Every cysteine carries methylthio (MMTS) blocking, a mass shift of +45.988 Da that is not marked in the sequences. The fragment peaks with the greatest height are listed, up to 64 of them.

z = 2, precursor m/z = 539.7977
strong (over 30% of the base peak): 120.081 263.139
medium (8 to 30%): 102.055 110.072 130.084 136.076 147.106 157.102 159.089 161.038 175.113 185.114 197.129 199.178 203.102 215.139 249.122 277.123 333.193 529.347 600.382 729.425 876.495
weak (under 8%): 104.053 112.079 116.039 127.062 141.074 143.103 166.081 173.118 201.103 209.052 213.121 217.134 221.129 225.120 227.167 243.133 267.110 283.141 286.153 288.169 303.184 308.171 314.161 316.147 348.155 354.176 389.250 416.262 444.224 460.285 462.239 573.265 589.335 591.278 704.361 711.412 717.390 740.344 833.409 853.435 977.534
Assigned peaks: 416.262 [y3 +IQR], 529.347 [y4 +L], 600.382 [y5 +A], 729.425 [y6 +E], 876.495 [y7 +F], 977.534 [y8 +T], 203.102 [b2 +TT], 286.153 [y2-NH3], 711.412 [y6-H2O], 348.155 [int FEA], 102.055 [E immonium], 120.081 [F immonium]
Peptide: TTFEALIQR
Confidence in the match: near certain
Modifications: none
Elemental formula: C48H79N13O15
Error: -0.9 ppm
Explained intensity: 29%
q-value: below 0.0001
Species: Gallus gallus
Precursor neutral mass: 1077.581 Da
Residues whose order the peaks leave open: I7-R9

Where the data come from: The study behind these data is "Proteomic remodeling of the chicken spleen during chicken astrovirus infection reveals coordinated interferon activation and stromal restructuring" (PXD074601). Sampled organism(s): Gallus gallus. Conditions of this sample: strain: specific-pathogen-free White Leghorn; material: spleen; time: 4 days post-infection. Digestion was done with trypsin. Data acquired on Q Exactive.